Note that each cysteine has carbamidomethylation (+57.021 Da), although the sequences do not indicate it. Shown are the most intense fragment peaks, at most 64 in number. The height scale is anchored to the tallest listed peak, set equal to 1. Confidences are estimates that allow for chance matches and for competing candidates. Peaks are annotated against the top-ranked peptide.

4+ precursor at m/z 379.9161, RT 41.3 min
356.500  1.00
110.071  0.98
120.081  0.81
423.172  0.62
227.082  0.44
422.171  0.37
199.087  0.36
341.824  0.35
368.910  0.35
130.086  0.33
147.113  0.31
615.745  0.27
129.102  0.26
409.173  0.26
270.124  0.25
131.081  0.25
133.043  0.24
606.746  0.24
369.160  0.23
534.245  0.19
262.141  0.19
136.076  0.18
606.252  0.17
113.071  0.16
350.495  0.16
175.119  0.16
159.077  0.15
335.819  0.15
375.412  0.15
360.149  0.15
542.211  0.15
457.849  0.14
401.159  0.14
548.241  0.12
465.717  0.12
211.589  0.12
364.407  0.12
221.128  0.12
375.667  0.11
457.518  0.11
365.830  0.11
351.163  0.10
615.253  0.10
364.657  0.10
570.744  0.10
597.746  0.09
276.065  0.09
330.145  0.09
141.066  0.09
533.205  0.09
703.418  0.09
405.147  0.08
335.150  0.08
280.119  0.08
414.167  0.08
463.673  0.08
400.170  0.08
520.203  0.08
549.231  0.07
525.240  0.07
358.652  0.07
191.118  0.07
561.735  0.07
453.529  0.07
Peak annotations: immonium H (110.071), immonium F (120.081), y1-H2O (129.102), y1-NH3 (130.086), a2 (131.081), immonium C(cam) (133.043), b2-H2O (141.066), y1 (147.113), b2 (159.077), y3++ (211.589), y2 (262.141), y4++ (280.119), precursor-H2O++++ (375.412), precursor-H2O++++ isotope (375.667), y3-NH3 (405.147), y3 (422.171), y11+++ (453.529), y7++ (463.673), b10++ (548.241), y9-H2O++ (561.735), y9++ (570.744), y10-NH3++ (597.746), y10++ (606.252)
Ranking: {"GTFATLSELHCDK, carrying a calcium ion in place of two protons (+37.947 Da) at an undetermined site": "90%"}
From protein: Hemoglobin subunit beta (HBB, P68871)
Precursor neutral mass: 1515.635 Da

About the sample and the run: The sample was sourced from Homo sapiens. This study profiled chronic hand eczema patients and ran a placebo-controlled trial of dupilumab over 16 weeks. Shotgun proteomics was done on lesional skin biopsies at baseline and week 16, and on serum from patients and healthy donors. Sample details: material: skin. Protease: trypsin. How were the spectra acquired? On Orbitrap Exploris 480, using HCD.